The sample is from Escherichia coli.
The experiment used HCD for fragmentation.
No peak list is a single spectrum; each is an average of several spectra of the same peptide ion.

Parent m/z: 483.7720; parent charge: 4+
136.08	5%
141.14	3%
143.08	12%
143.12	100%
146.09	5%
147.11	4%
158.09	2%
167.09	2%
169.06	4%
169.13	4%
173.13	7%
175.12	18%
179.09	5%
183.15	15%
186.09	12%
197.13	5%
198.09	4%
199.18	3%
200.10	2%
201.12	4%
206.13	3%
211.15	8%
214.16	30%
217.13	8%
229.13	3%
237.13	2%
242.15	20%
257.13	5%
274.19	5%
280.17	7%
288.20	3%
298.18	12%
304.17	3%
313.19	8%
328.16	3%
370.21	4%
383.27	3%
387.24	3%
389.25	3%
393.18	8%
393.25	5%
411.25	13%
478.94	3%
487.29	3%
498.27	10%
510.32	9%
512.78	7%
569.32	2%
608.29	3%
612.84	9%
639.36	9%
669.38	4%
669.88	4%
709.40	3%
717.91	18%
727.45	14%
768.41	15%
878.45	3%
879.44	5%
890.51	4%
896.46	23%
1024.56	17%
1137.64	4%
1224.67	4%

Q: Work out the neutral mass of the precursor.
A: 1931.059 Da = 4 × (m/z − 1.00728).

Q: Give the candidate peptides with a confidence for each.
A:
- [Carbamidomethyl]-IAAGQPLSIKQEEVHVR (confidence 0.99)

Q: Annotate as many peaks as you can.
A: a1 143.12; a2 214.16; y7 896.46; b2 242.15; y12++ 717.91; y1 175.12; y8 1024.56; y6 768.41; internal PL-CO 183.15; y3 411.25; internal GQ 186.09; internal PLS 298.18; internal AA 143.08; b5 498.27; y10++ 612.84; y5 639.36; y4 510.32; internal PL 211.15; b3 313.19; y8++ 512.78; internal PLS-H2O 280.17; internal LS-CO 173.13; internal AGQ 257.13; y7-NH3 879.44; y2 274.19; b4 370.21; y9 1137.64; internal LS 201.12; b9-H2O 890.51; y11++ M+1 669.88; y11++ 669.38; y12-NH3++ 709.40; internal AAGQ 328.16; y3++ 206.13; y12+++ 478.94; y7-H2O 878.45; internal VH 237.13; y1-NH3 158.09; internal AAG 200.10

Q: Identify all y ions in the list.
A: y1, y2, y3, y4, y5, y6, y7, y8, y9, y10, y11 and y12.

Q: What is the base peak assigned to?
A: The m/z 143.12 peak is a1, meaning the first residue (I), charge 1+, minus CO.